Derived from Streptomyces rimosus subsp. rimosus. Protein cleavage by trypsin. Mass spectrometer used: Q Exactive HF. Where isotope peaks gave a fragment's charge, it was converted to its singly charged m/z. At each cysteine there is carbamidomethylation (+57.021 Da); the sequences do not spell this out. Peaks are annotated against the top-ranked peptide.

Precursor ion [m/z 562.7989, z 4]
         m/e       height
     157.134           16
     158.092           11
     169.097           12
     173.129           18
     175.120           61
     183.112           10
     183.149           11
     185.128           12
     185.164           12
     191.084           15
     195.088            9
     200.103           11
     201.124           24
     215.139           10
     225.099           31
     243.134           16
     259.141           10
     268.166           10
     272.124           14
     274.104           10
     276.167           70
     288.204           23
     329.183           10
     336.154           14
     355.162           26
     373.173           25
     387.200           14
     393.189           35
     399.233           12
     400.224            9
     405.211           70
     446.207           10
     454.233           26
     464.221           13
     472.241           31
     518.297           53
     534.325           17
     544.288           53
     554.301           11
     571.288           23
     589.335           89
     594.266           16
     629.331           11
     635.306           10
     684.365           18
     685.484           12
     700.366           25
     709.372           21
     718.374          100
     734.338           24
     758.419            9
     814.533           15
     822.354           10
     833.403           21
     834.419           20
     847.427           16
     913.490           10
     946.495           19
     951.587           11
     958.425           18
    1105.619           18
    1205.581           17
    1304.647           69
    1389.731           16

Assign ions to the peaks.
{"y1": 175.120, "y2": 276.167, "y3": 405.211, "y4": 518.297, "y5": 589.335, "y6": 718.374, "b3": 272.124, "b4": 373.173, "b5": 472.241, "b13": 1304.647, "b14^2": 709.372, "y1-17": 158.092, "y2-17": 259.141, "y3-18": 387.200, "y6-18": 700.366, "b4-18": 355.162, "b5-18": 454.233, "b18-18^2": 913.490, "int(AL-28)": 157.134, "int(TV-28)": 173.129, "int(TV-18)": 183.112, "int(AL)": 185.128, "int(HG)": 195.088, "int(GAA)": 200.103, "int(TV)": 201.124, "int(IE-28)": 215.139, "int(IE)": 243.134, "int(GDT)": 274.104}

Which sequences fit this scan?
{"VGDTVVYPHHGAALIEAIETR": 0.98}